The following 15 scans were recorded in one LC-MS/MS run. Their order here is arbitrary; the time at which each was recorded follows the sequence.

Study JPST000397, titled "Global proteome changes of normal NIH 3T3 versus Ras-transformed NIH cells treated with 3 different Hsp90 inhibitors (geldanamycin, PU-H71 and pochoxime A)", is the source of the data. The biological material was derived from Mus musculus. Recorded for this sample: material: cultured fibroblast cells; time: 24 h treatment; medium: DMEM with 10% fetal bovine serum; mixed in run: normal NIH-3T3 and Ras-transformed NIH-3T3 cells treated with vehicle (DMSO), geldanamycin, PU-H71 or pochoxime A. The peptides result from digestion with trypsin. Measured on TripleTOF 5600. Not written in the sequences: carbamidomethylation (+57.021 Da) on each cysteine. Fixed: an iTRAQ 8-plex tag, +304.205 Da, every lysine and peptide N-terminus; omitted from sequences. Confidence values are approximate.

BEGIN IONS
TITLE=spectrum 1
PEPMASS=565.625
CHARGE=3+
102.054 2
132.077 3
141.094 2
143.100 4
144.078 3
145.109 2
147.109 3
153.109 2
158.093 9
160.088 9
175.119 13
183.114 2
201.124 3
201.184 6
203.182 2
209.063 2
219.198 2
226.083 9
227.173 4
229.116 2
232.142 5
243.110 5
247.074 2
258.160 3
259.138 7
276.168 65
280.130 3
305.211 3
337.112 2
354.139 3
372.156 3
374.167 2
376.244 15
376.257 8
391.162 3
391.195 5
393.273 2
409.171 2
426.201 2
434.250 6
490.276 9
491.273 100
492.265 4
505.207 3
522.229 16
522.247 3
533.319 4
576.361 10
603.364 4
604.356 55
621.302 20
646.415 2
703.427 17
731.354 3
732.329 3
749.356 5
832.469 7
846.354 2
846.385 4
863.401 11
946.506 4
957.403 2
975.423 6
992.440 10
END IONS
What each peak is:
175.119 → y1 +R
276.168 → y2 +T
391.195 → y3 +D
522.229 → y4 +M
621.302 → y5 +V
749.356 → y6 +Q
863.401 → y7 +N
992.440 → y8 +E
376.244 → b1 +A
491.273 → b2 +D
604.356 → b3 +I
703.427 → b4 +V
832.469 → b5 +E
946.506 → b6 +N
158.093 → y1-NH3
258.160 → y2-H2O
259.138 → y2-NH3
374.167 → y3-NH3
505.207 → y4-NH3
731.354 → y6-H2O
732.329 → y6-NH3
846.385 → y7-NH3
975.423 → y8-NH3
576.361 → a3
201.124 → int DI-CO
229.116 → int DI
243.110 → int NQ
247.074 → int MD
102.054 → imm. E
305.211 → tag ion
Best candidate: ADIVENQVMDTR - secure
Elution time: 30.4 minutes

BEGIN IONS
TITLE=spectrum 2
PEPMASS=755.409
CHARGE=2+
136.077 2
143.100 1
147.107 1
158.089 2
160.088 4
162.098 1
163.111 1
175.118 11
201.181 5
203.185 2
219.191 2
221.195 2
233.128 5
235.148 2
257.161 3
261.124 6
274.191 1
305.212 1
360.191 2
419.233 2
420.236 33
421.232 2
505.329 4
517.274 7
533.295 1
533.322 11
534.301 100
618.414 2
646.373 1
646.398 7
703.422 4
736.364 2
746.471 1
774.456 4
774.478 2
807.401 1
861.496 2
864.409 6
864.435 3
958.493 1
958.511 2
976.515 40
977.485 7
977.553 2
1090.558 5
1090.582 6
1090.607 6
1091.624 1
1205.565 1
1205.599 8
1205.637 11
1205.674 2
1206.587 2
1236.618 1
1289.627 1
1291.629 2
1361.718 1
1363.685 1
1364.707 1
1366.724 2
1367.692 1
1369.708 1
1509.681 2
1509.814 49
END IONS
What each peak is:
175.118 → y1 +R
274.191 → y2 +V
534.301 → y4 +PY
736.364 → y6 +SD
807.401 → y7 +A
864.409 → y8 +G
977.485 → y9 +L
1090.582 → y10 +I
420.236 → b1 +D
533.322 → b2 +I
646.398 → b3 +L
703.422 → b4 +G
774.456 → b5 +A
861.496 → b6 +S
976.515 → b7 +D
1236.618 → b9 +PY
158.089 → y1-NH3
257.161 → y2-NH3
517.274 → y4-NH3
958.511 → b7-H2O
505.329 → a2
618.414 → a3
746.471 → a5
1509.814 → precursor
233.128 → int PY-CO
261.124 → int PY
360.191 → int PYV
136.077 → imm. Y
305.212 → tag ion
Best candidate: DILGASDPYVR - secure
Elution time: 30.7 minutes

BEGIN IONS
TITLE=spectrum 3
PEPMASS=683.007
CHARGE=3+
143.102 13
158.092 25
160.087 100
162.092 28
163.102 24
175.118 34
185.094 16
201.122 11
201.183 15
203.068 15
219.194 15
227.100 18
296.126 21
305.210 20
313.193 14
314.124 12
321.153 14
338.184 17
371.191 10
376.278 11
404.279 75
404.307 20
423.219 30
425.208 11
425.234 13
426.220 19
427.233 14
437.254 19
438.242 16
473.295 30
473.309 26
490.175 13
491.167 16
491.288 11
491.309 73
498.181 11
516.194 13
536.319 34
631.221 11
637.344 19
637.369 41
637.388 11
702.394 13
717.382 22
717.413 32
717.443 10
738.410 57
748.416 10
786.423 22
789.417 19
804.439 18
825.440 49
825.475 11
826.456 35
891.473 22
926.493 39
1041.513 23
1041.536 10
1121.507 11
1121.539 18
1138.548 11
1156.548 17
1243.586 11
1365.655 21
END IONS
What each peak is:
175.118 → y1 +R
338.184 → y2 +Y
437.254 → y3 +V
536.319 → y4 +V
637.369 → y5 +T
738.410 → y6 +T
825.440 → y7 +S
926.493 → y8 +T
1041.513 → y9 +D
1156.548 → y10 +D
1243.586 → y11 +S
404.279 → b1 +V
491.309 → b2 +S
717.413 → b4 +PE
804.439 → b5 +S
891.473 → b6 +S
1121.539 → b8 +DD
158.092 → y1-NH3
321.153 → y2-NH3
1138.548 → y10-H2O
473.309 → b2-H2O
786.423 → b5-H2O
185.094 → int SP
201.122 → int TV
516.194 → int PESSD
631.221 → int PESSDD
305.210 → tag ion
Best candidate: VSPESSDDTSTTVVYR - secure
Elution time: 21.3 minutes

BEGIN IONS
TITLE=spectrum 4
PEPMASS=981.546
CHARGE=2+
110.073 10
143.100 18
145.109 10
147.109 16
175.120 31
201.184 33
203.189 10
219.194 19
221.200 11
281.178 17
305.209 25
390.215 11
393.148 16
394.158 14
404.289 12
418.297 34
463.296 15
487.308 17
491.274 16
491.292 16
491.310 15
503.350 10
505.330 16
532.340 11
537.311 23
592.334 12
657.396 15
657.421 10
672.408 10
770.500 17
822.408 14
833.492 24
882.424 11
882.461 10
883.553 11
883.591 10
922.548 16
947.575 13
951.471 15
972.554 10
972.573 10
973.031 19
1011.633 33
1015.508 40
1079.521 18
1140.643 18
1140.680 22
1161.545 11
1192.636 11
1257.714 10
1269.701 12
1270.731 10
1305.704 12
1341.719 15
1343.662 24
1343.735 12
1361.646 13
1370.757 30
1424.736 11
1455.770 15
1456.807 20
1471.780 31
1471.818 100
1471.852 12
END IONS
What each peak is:
175.120 → y1 +R
487.308 → y4 +QAI
657.396 → y6 +AV
770.500 → y7 +L
1011.633 → y9 +QL
1140.680 → y10 +E
1269.701 → y11 +E
1370.757 → y12 +T
1471.818 → y13 +T
491.292 → b1 +W
592.334 → b2 +T
951.471 → b5 +TEE
1079.521 → b6 +Q
1192.636 → b7 +L
1305.704 → b8 +L
463.296 → a1
972.554 → precursor-H2O++
973.031 → precursor-NH3++
Best candidate: WTTEEQLLAVQAIR - secure
Elution time: 41.9 minutes

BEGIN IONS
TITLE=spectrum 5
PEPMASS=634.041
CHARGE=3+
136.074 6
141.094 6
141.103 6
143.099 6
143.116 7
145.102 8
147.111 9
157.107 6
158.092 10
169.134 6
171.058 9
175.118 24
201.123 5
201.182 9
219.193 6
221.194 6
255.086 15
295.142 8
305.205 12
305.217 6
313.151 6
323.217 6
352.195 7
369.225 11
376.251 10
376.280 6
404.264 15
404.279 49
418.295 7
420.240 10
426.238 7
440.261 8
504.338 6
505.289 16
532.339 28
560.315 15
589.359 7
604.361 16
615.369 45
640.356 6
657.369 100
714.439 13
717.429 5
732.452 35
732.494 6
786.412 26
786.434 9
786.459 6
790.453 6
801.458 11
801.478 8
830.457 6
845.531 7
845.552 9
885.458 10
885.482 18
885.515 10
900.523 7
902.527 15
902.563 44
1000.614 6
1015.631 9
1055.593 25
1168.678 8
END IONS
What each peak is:
175.118 → y1 +R
560.315 → y5
657.369 → y6 +P
786.412 → y7 +E
885.482 → y8 +V
1055.593 → y10 +GL
1168.678 → y11 +L
404.279 → b1 +V
532.339 → b2 +Q
732.452 → b4 +TV
845.531 → b5 +L
902.563 → b6 +G
1015.631 → b7 +L
157.107 → y1-H2O
158.092 → y1-NH3
615.369 → b3-H2O
714.439 → b4-H2O
376.280 → a1
504.338 → a2
201.123 → int TV
295.142 → int PSQ-H2O
313.151 → int PSQ
426.238 → int PSQL
Best candidate: VQTVLGLVEPSQLGR - secure
Elution time: 46.2 minutes

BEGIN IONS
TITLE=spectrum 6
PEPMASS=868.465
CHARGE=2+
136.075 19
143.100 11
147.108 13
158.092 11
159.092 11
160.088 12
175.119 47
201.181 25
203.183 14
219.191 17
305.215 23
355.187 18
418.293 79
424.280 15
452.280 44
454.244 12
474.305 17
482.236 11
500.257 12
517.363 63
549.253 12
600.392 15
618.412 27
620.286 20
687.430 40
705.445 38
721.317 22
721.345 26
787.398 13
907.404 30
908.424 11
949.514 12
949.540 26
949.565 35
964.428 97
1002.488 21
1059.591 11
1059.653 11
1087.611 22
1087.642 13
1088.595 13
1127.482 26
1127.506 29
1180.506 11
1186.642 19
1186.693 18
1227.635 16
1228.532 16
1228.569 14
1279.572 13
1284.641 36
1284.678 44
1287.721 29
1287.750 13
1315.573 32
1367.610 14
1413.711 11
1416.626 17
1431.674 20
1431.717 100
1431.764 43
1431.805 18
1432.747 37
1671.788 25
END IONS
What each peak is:
175.119 → y1 +R
474.305 → y4 +TVV
949.540 → y8
1227.635 → y10 +YD
1284.641 → y11 +G
452.280 → b1 +F
787.398 → b4 +GYD
1002.488 → b6 +TN
158.092 → y1-NH3
424.280 → a1
136.075 → imm. Y
Best candidate: FGYDTNLFTVVR - secure
Elution time: 42.8 minutes

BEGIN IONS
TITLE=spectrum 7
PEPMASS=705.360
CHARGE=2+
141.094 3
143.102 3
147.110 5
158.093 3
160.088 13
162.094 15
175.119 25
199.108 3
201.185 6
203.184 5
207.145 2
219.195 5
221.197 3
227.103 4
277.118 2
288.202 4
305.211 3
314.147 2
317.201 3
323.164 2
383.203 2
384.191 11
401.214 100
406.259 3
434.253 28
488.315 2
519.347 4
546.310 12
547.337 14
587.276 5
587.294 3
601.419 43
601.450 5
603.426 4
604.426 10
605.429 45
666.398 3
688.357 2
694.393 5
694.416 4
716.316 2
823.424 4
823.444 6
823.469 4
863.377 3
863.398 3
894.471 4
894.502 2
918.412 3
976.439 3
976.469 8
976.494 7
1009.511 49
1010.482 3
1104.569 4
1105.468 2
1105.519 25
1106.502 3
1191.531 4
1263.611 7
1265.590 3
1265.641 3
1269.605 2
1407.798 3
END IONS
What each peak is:
175.119 → y1 +R
401.214 → y3 +PE
587.276 → y5 +AD
716.316 → y6 +E
863.398 → y7 +F
976.469 → y8 +L
434.253 → b1 +E
547.337 → b2 +L
694.416 → b3 +F
823.444 → b4 +E
894.502 → b5 +A
1009.511 → b6 +D
158.093 → y1-NH3
383.203 → y3-H2O
384.191 → y3-NH3
406.259 → a1
519.347 → a2
199.108 → int PE-CO
227.103 → int PE
277.118 → int FE
305.211 → tag ion
Best candidate: ELFEADPER - secure
Elution time: 27.1 minutes

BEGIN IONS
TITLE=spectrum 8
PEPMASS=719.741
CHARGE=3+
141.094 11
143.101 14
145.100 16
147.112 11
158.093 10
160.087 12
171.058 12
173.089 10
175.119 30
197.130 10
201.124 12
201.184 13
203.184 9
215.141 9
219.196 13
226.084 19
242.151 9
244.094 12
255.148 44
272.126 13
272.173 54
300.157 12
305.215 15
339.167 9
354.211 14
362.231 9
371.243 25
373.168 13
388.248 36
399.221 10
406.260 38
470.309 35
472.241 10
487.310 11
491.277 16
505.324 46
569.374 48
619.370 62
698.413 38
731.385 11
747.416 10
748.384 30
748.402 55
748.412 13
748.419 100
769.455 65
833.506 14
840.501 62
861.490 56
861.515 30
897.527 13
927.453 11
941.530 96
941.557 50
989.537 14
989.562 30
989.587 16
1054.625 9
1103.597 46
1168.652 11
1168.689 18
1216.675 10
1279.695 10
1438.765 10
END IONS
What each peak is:
175.119 → y1 +R
272.173 → y2 +P
371.243 → y3 +V
470.309 → y4 +V
569.374 → y5 +V
698.413 → y6 +E
769.455 → y7 +A
840.501 → y8 +A
941.530 → y9 +T
1054.625 → y10 +L
1168.652 → y11 +N
406.260 → b1 +T
505.324 → b2 +V
619.370 → b3 +N
748.412 → b4 +E
861.490 → b5 +L
989.562 → b6 +Q
1103.597 → b7 +N
1216.675 → b8 +L
158.093 → y1-NH3
255.148 → y2-NH3
354.211 → y3-NH3
1279.695 → y12-NH3
487.310 → b2-H2O
731.385 → b4-NH3
833.506 → a5
197.130 → int VP
242.151 → int LQ
244.094 → int NE
272.126 → int AAE
300.157 → int AEV
373.168 → int TAAE
399.221 → int AEVV
Best candidate: TVNELQNLTAAEVVVPR - secure
Elution time: 40.7 minutes

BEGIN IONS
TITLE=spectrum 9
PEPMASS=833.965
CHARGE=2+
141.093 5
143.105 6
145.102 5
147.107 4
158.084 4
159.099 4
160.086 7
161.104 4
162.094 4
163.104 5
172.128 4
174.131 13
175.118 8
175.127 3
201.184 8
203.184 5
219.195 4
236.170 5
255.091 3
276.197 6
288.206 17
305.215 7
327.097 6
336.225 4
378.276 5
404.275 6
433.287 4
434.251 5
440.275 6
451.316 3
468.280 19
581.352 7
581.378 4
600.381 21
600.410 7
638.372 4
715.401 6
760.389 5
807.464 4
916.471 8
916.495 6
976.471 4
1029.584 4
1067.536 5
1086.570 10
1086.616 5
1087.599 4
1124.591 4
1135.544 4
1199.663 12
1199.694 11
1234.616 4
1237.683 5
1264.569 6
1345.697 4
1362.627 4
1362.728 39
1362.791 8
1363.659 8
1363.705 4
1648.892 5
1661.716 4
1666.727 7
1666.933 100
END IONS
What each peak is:
175.118 → y1 +R
600.381 → y6
715.401 → y7 +D
916.495 → y9 +NS
1029.584 → y10 +I
1086.570 → y11 +G
1199.663 → y12 +L
468.280 → b1 +Y
581.352 → b2 +L
638.372 → b3 +G
1124.591 → b8
1237.683 → b9 +L
440.275 → a1
1666.933 → precursor
Best candidate: YLGINSDGLVVGR - probable
Elution time: 35.8 minutes

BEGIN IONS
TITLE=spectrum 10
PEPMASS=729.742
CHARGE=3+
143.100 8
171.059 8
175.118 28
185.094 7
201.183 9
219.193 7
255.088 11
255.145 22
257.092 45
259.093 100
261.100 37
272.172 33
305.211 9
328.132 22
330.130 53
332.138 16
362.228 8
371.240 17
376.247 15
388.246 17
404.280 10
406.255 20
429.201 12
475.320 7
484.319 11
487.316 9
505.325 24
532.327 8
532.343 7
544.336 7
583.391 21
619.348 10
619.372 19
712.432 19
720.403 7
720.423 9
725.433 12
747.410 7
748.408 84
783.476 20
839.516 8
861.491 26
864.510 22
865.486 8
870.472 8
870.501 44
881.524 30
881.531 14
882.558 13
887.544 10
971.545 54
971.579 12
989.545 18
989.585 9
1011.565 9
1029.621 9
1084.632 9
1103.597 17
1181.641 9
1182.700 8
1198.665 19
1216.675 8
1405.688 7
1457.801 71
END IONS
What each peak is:
175.118 → y1 +R
272.172 → y2 +P
371.240 → y3 +V
484.319 → y4 +I
583.391 → y5 +V
712.432 → y6 +E
783.476 → y7 +A
870.501 → y8 +S
971.545 → y9 +T
1084.632 → y10 +L
1198.665 → y11 +N
720.423 → y13++ +LQ
406.255 → b1 +T
505.325 → b2 +V
619.372 → b3 +N
748.408 → b4 +E
861.491 → b5 +L
989.545 → b6 +Q
1103.597 → b7 +N
1216.675 → b8 +L
255.145 → y2-NH3
1181.641 → y11-NH3
487.316 → b2-H2O
1457.801 → b11-H2O
305.211 → tag ion
Best candidate: TVNELQNLTSAEVIVPR - secure
Elution time: 41.1 minutes

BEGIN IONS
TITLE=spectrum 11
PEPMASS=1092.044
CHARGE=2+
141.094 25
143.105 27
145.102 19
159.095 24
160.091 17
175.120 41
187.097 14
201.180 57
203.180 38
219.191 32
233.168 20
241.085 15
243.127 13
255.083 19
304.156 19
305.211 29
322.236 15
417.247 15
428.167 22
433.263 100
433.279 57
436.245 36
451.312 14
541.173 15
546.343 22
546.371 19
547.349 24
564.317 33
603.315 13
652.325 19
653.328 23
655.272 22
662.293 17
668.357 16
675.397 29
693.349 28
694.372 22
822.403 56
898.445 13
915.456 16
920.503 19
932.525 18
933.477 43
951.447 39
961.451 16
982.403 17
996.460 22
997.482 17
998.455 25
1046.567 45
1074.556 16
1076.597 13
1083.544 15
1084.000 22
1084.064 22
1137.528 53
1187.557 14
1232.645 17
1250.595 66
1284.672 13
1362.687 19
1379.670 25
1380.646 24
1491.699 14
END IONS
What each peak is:
175.120 → y1 +R
304.156 → y2 +E
417.247 → y3 +I
564.317 → y4 +F
693.349 → y5 +E
822.403 → y6 +E
951.447 → y7 +E
1137.528 → y8 +W
1250.595 → y9 +L
1379.670 → y10 +E
433.279 → b1 +Q
675.397 → b3 +IE
933.477 → b5 +EE
1046.567 → b6 +L
1232.645 → b7 +W
915.456 → b5-H2O
1083.544 → precursor-NH3++
305.211 → tag ion
Best candidate: QIEEELWEEEFIER - secure
Elution time: 44.0 minutes

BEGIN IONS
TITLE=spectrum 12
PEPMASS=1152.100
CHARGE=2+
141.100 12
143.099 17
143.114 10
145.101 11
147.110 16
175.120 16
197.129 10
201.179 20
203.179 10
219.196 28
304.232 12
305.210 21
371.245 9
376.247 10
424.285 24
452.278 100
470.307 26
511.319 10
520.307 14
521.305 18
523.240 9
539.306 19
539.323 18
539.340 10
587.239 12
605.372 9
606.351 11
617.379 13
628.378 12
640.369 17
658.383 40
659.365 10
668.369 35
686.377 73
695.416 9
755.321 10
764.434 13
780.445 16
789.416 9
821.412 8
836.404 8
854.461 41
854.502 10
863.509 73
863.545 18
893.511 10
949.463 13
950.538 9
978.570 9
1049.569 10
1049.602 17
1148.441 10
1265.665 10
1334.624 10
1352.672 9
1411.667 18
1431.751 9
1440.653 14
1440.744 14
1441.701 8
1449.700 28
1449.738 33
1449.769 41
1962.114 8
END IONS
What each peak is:
175.120 → y1 +R
470.307 → y4 +PVV
617.379 → y5 +F
764.434 → y6 +F
863.509 → y7 +V
1049.569 → y9 +AD
1265.665 → y11 +SE
1352.672 → y12 +S
1449.738 → y13 +P
452.278 → b1 +F
539.306 → b2 +S
686.377 → b3 +F
854.461 → b5 +PA
1431.751 → y13-H2O
521.305 → b2-H2O
668.369 → b3-H2O
424.285 → a1
511.319 → a2
658.383 → a3
197.129 → int PV
305.210 → tag ion
Best candidate: FSFPAPSSEADVFFPVVR - secure
Elution time: 49.7 minutes

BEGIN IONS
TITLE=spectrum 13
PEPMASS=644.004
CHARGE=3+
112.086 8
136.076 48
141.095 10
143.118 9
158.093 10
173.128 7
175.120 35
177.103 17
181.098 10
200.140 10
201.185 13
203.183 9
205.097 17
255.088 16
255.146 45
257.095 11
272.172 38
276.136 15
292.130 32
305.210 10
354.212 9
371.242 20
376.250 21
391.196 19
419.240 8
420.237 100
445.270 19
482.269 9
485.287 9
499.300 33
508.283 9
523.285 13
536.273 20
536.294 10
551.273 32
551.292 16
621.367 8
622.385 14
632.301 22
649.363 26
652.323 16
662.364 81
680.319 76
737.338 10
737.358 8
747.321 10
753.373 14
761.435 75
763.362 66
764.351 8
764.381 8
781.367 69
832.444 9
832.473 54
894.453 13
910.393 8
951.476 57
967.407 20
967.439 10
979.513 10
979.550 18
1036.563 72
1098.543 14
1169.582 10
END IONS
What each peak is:
175.120 → y1 +R
272.172 → y2 +P
371.242 → y3 +V
499.300 → y4 +Q
662.364 → y5 +Y
761.435 → y6 +V
832.473 → y7 +A
979.550 → y8 +F
1036.563 → y9 +G
420.237 → b1 +D
551.273 → b2 +M
680.319 → b3 +E
781.367 → b4 +T
894.453 → b5 +I
951.476 → b6 +G
1098.543 → b7 +F
1169.582 → b8 +A
158.093 → y1-NH3
255.146 → y2-NH3
354.212 → y3-NH3
482.269 → y4-NH3
763.362 → b4-H2O
523.285 → a2
652.323 → a3
753.373 → a4
177.103 → int GF-CO
205.097 → int GF
276.136 → int GFA
292.130 → int YQ
391.196 → int VYQ
112.086 → imm. R-NH3
136.076 → imm. Y
305.210 → tag ion
Best candidate: DMETIGFAVYQVPR - secure
Elution time: 40.0 minutes

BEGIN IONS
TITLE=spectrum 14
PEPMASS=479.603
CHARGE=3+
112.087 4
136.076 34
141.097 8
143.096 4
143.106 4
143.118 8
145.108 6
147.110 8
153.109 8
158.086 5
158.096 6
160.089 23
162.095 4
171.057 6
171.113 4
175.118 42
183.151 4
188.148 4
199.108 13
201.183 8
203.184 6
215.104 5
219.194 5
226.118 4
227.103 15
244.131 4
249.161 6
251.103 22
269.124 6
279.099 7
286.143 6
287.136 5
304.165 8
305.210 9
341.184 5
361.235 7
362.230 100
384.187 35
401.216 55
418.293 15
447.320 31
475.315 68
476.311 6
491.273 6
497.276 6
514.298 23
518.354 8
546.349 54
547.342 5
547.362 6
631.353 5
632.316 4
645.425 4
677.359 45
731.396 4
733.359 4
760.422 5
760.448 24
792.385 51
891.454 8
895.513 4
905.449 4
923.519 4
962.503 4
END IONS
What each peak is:
175.118 → y1 +R
304.165 → y2 +E
401.216 → y3 +P
514.298 → y4 +L
677.359 → y5 +Y
792.385 → y6 +D
891.454 → y7 +V
962.503 → y8 +A
362.230 → b1 +G
475.315 → b2 +I
546.349 → b3 +A
645.425 → b4 +V
760.448 → b5 +D
923.519 → b6 +Y
287.136 → y2-NH3
384.187 → y3-NH3
497.276 → y4-NH3
447.320 → a2
518.354 → a3
895.513 → a6
143.118 → int AV-CO
171.113 → int AV
199.108 → int PE-CO
215.104 → int VD
227.103 → int PE
251.103 → int DY-CO
279.099 → int DY
112.087 → imm. R-NH3
136.076 → imm. Y
305.210 → tag ion
Best candidate: GIAVDYLPER - secure
Elution time: 31.1 minutes

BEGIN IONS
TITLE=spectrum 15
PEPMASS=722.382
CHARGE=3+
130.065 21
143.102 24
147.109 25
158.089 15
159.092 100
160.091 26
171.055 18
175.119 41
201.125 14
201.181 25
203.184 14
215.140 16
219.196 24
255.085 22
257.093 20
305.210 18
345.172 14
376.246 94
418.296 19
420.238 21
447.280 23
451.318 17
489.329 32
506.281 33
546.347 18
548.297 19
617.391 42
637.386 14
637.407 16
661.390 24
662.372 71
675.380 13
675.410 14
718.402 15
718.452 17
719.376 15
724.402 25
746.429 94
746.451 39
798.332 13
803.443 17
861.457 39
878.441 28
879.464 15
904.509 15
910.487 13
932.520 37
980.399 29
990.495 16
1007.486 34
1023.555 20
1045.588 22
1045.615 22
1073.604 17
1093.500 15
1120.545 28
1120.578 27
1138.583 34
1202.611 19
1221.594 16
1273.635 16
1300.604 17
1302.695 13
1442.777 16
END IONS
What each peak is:
175.119 → y1 +R
506.281 → y4 +SLM
662.372 → y6 +GV
878.441 → y8 +TD
1007.486 → y9 +E
1120.578 → y10 +L
376.246 → b1 +A
489.329 → b2 +L
617.391 → b3 +Q
746.429 → b4 +E
932.520 → b5 +W
1045.588 → b6 +I
158.089 → y1-NH3
201.125 → int SL
159.092 → imm. W
Best candidate: ALQEWILETDGVSLMR - probable
Elution time: 50.3 minutes